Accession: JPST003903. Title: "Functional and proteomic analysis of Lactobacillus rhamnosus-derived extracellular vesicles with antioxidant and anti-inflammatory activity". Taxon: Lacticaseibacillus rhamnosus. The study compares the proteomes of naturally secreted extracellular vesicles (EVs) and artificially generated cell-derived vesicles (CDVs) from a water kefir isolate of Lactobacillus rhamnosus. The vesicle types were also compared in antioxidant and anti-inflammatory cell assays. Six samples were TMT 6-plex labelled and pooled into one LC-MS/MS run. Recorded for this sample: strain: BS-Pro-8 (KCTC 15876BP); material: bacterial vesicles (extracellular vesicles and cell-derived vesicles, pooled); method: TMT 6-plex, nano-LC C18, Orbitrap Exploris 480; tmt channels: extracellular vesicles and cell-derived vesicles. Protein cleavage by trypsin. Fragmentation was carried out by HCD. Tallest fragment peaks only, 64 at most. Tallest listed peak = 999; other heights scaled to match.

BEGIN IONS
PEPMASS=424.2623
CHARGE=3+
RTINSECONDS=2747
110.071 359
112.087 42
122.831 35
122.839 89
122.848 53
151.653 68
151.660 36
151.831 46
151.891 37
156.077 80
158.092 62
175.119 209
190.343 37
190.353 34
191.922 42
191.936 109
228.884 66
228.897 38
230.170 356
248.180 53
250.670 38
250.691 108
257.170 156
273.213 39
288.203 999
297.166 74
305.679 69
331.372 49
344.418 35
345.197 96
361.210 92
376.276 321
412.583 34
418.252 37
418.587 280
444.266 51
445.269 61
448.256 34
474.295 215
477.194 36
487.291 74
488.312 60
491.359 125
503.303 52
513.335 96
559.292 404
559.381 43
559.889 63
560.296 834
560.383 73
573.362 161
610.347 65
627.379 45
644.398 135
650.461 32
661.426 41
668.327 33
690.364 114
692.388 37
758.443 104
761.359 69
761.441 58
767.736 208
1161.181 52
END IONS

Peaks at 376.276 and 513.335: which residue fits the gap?
Here the gap is 137.059, a match for histidine (H) with its residue mass of 137.059.

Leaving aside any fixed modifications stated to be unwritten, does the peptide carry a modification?
Yes, it bears a TMT 6/10/11-plex tag on the N-terminus and a TMT 6/10/11-plex tag on K7.

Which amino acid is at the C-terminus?
Lysine [K].

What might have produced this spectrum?
[TMT6plex]-MIVANHK[TMT6plex] 0.99

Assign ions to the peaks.
y1: 376.276
y2: 513.335
y2^2+: 257.170
y3: 627.379
b1: 361.210
b2: 474.295
b3: 573.362
b4: 644.398
b5: 758.443
b6^2+: 448.256
y3-17: 610.347
y3-17^2+: 305.679
prec-17^3+: 418.587
imm. H: 110.071
tag ion: 230.170

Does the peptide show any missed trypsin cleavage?
Missed cleavages: none.

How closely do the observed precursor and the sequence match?
The error is +1.4 ppm, given a calculated m/z of 424.2617.

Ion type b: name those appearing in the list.
b1, b2, b3, b4, b5 and b6.